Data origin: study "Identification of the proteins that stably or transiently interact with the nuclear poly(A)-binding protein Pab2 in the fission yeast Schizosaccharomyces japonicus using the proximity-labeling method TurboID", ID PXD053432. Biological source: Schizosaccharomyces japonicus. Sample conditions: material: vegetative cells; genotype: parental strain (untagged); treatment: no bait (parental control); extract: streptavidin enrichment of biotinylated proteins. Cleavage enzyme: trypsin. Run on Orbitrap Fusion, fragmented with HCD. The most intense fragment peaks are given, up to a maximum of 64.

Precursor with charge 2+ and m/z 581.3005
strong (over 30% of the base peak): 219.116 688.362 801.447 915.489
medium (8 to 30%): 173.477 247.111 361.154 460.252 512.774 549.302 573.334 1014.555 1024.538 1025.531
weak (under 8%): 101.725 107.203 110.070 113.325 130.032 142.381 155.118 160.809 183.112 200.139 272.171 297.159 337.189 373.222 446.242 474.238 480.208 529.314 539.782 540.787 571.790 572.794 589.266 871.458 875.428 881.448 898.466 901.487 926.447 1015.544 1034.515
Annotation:
272.171: y2
373.222: y3
460.252: y4
573.334: y5
688.362: y6
801.447: y7
915.489: y8
1014.555: y9
247.111: b2
361.154: b3
474.238: b4
589.266: b5
898.466: y8-NH3
183.112: b2-CH4SO
219.116: a2
446.242: a4
549.302: p-CH4SO²⁺
Match: M[+15.9949]VNLDISTPR [99%]
Calculated mass: 1160.5860 Da
Explained intensity: 75%
Backbone bonds with an ion: 8 of 9
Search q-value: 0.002
Protein's organism: Schizosaccharomyces japonicus
Order not shown by the fragments: P9-R10